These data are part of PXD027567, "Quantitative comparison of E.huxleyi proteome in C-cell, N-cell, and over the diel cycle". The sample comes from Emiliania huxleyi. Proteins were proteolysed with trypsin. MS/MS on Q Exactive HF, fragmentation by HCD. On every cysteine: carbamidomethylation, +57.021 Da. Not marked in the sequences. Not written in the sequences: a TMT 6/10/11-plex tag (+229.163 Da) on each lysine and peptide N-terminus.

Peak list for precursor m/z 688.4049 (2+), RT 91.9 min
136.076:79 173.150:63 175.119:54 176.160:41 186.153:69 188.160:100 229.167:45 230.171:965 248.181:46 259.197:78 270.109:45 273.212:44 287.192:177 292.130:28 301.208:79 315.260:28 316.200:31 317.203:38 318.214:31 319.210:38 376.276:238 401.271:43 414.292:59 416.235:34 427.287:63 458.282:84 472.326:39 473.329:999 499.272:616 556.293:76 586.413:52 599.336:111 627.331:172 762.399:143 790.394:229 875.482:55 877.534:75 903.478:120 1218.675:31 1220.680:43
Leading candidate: GPDGAYLPK (prob. 99%)
PTMs: only the fixed ones
Error: +2.9 ppm
Explained intensity: 79%
Bond coverage: 7 of 8
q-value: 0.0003
Taxon: Emiliania huxleyi
Precursor neutral mass: 1374.795 Da
Order not shown by the fragments: P2-D3
Assignments: 136.076 = imm Y, 230.171 = cleaved tag, 259.197 = a1, 270.109 = int. PDG, 287.192 = b1, 292.130 = int. GAY, 376.276 = y1, 473.329 = y2, 499.272 = b3, 556.293 = b4, 586.413 = y3, 599.336 = a5, 627.331 = b5, 762.399 = a6, 790.394 = b6, 875.482 = a7, 877.534 = y6, 903.478 = b7